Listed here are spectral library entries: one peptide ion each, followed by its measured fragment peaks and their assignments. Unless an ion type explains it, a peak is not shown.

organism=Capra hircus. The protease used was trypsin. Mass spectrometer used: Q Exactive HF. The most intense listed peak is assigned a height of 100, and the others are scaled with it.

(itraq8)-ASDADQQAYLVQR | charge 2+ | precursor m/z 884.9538
```
136.076;23.0 [immonium Y]
175.119;77.1 [y1]
286.151;18.0 [y2-NH3]
303.179;21.2 [y2]
376.245;76.9 [b1]
385.221;18.1 [y3-NH3]
402.245;16.6 [y3]
463.274;13.8 [b2]
578.304;56.3 [b3]
649.343;15.9 [b4]
678.401;16.1 [y5]
749.430;28.4 [y6]
764.368;36.2 [b5]
877.500;23.5 [y7]
892.424;15.3 [b6]
988.524;23.5 [y8-NH3]
1005.543;100.0 [y8]
1091.522;20.0 [b8]
1120.587;21.0 [y9]
1191.603;80.1 [y10]
1306.640;15.7 [y11]
1393.679;46.5 [y12]
```
Probability: 0.99

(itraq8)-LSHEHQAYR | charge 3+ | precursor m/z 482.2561
```
101.071;8.1 [immonium Q]
110.071;100.0 [immonium H]
175.119;25.1 [y1]
321.156;5.6 [y2-NH3]
409.220;9.2 [y3]
418.292;10.9 [b1]
487.311;8.3 [b2-H2O]
505.325;8.1 [b2]
537.278;13.0 [y4]
674.341;13.7 [y5]
803.367;5.6 [y6]
```
Probability: 0.99

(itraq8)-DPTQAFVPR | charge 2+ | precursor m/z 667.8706
```
101.071;4.1 [immonium Q]
112.087;4.3 [immonium R-NH3]
175.119;11.8 [y1]
255.145;12.0 [y2-NH3]
272.172;16.2 [y2]
305.210;5.0 [intact tag]
309.158;4.0 [internal-PTQ-H2O]
327.166;7.5 [internal-PTQ]
398.205;7.6 [internal-PTQA]
420.235;54.9 [b1]
545.272;7.8 [internal-PTQAF]
589.347;4.0 [y5]
644.339;4.9 [internal-PTQAFV]
717.405;4.8 [y6]
817.433;6.1 [b5]
897.488;4.4 [y8-H2O]
915.504;100.0 [y8]
964.492;3.9 [b6]
```
Probability: 0.99